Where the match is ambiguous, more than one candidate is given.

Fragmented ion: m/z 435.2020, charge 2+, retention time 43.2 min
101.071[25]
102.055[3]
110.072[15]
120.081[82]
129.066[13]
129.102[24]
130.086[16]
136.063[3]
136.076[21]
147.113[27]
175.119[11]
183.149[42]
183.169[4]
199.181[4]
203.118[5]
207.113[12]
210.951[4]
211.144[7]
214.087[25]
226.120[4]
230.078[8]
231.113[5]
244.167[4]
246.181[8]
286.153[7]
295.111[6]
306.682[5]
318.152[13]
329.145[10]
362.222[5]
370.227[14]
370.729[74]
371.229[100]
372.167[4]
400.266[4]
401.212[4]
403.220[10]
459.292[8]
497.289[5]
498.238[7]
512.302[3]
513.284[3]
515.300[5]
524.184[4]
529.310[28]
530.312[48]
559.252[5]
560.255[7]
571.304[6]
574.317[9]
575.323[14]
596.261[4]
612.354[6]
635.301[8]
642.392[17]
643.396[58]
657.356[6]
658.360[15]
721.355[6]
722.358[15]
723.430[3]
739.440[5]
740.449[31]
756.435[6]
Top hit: AYHFM(ox)GK - speculative
Peak labels:
y1: 147.113
y4: 498.238
y5: 635.301
y5 2+: 318.152
b3: 372.167
y1-H2O: 129.102
y1-NH3: 130.086
y5-CH4SO 2+: 286.153
a2: 207.113
immonium H: 110.072
immonium F: 120.081
immonium Y: 136.076

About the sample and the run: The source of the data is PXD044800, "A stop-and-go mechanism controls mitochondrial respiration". The sample comes from Saccharomyces cerevisiae. The study asks how assembly of respiratory complex IV and ATP synthase (complex V) is coordinated in yeast mitochondria, identifying the protein Mra1 as a brake on complex IV assembly. Mitochondria from wild-type and knockout yeast were analysed by complexome profiling (blue-native gel slices) and by differential label-free proteomics of triplicate mitochondrial preparations. Sample conditions: material: mitochondria. The peptides result from digestion with trypsin. Source instrument: Orbitrap Exploris 480.